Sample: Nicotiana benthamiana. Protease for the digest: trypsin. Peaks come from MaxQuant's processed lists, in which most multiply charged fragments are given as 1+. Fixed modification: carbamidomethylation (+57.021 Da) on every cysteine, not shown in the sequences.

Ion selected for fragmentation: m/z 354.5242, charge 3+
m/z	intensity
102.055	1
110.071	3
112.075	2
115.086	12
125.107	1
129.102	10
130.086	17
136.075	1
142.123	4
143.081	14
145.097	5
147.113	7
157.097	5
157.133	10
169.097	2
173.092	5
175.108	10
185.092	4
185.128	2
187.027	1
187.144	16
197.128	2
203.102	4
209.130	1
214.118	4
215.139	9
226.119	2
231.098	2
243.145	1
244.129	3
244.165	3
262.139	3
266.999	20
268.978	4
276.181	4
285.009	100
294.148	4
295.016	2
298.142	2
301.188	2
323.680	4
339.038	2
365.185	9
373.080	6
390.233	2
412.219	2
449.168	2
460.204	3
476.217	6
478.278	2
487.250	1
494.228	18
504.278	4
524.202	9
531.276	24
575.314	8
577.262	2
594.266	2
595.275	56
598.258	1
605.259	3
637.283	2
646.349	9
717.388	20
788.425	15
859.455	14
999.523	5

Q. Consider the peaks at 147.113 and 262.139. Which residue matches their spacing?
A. They sit 115.026 apart, and that matches aspartate (D) (residue mass 115.027).

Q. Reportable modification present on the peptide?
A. The answer is no.

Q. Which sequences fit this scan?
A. TTAAAAANKDK (99%)

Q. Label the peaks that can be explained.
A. 129.102 y1-H2O; 130.086 y1-NH3; 147.113 y1; 175.108 a2; 185.092 b2-H2O; 203.102 b2; 214.118 internal AAA; 244.129 y2-H2O; 262.139 y2; 323.680 y6++; 390.233 y3; 487.250 b6; 504.278 y4; 575.314 y5; 646.349 y6; 717.388 y7; 788.425 y8; 859.455 y9

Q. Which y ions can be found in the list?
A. y1, y2, y3, y4, y5, y6, y7, y8 and y9.

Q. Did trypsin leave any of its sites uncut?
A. Missed cleavage count: 1; located after K9.

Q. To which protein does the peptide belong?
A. Histone H2A (LOC104234681, A0A1U7X6V5, Nicotiana sylvestris), residues 14 to 24.

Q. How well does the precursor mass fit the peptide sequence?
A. Compared with the calculated m/z (354.5244), the error amounts to -0.5 ppm.